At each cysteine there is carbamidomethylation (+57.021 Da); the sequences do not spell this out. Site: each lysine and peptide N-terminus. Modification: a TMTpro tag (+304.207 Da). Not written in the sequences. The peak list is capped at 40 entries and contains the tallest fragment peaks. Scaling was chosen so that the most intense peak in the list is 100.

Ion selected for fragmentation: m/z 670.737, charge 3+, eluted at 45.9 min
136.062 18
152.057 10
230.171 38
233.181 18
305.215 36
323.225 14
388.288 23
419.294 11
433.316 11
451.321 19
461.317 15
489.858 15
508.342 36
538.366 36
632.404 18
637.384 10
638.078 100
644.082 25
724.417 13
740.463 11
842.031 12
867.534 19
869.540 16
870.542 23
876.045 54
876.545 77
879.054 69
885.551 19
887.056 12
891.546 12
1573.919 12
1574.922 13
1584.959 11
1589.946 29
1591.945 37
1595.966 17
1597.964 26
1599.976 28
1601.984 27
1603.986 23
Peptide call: RKLS[+79.9663]LSEGK (prob. 99%)
Molecular formula: C67[13C]21H156N17[15N]6O26P | Calculated monoisotopic mass: 2009.1856 Da | Bond coverage: 5 of 8 | Protein match: Cytokine-like nuclear factor N-PAC (Glyr1, Q922P9) | Observed mass: 2009.189 Da | Residues whose order the peaks leave open: K2-L5
Assigned peaks:
305.22: intact tag
451.32: y_1+
461.32: b_1+
508.34: y_2+
538.37: b_4-H3PO4++
637.38: y_3+
638.08: precursor-H3PO4+++
724.42: y_4+

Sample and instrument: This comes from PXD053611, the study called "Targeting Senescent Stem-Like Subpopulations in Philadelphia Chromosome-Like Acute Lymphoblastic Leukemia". The sample originates from Mus musculus. The sample: run type: fraction series; material: leukemia cells from xenograft; health: CRLF2-rearranged Ph-like B-cell acute lymphoblastic leukemia; treatment: ruxolitinib in vivo; extract: TiO2 phosphopeptide enrichment; mixed channels: ruxolitinib 0, 3, 7, 28, 56 days in two xenograft models; fraction: 4. Proteins were digested with trypsin. Acquired on Q Exactive HF with HCD.